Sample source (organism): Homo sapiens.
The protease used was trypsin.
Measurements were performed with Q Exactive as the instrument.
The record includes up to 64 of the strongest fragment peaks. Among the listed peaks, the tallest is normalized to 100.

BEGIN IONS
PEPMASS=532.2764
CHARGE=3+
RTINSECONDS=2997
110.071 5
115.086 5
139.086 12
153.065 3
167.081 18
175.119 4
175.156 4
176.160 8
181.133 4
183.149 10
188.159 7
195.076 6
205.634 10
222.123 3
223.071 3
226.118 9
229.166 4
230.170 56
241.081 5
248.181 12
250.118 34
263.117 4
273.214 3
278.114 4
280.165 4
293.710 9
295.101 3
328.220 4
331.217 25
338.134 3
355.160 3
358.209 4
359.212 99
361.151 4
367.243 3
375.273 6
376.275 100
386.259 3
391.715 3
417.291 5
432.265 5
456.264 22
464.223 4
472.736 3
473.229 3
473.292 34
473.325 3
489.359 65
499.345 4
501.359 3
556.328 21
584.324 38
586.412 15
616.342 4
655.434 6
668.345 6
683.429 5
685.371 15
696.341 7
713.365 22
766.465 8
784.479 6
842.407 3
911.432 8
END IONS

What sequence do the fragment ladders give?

Precursor m/z 532.2764, charge 3+, neutral mass 1593.807 Da.

Beginning at water plus a proton (19.018), read the y ions from the C-terminus:
y1 376.275: +357.257 = K(+229.16)
y2 489.359: +113.084 = L/I
y3 586.412: +97.053 = P
The whole peptide (MH+) lies 1008.40 above the last y ion, matching a gap of unknown composition

From the N-terminus, the b series, with one proton (1.007) as its origin:
b1 359.212: +358.205 = E with the terminal +229.16
b2 456.264: +97.052 = P
b3 584.324: +128.060 = Q
b4 713.365: +129.041 = E
b5 842.407: +129.042 = E

Across the two ladders, b 842.407 to the complement of y 586.412: 167.00 = S(+79.97)

The assignment is (tmt)-EPQEES(ph)PLK(tmt), and calculation gives its mass as 1593.806 Da. Telling L from I takes more than these masses.

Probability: 0.99
Ions assigned: 226.118 int(PQ) | 230.170 tag ion | 293.710 y3++ | 328.220 y4-H3PO4++ | 331.217 a1 | 355.160 int(PQE) | 359.212 b1 | 376.275 y1 | 456.264 b2 | 489.359 y2 | 556.328 a3 | 584.324 b3 | 586.412 y3 | 655.434 y4-H3PO4 | 685.371 a4 | 696.341 b4-NH3 | 713.365 b4 | 784.479 y5-H3PO4 | 842.407 b5 | 911.432 b6-H3PO4